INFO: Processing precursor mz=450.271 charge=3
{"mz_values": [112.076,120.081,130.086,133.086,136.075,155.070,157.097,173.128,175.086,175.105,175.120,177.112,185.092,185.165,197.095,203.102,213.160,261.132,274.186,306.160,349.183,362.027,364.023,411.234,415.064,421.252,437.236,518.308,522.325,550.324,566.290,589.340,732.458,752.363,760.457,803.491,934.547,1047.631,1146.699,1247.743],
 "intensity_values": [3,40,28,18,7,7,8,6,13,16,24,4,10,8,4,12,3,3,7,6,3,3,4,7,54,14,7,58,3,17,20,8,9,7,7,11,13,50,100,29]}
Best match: TTLLWVFVTLR (confidence 55%) / anything else (confidence 45%)
Explained peaks:
120.081	imm. F
175.105	a2+
175.120	y1+
185.092	b2-H2O+
203.102	b2+
1146.699	y9+
1247.743	y10+

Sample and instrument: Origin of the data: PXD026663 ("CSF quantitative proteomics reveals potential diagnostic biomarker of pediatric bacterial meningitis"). organism=Homo sapiens. The sample: material: cerebrospinal fluid. The protease used was trypsin. Which instrument? Q Exactive. Multiply charged fragments may be listed at their singly charged m/z, since the data were charge-deconvoluted.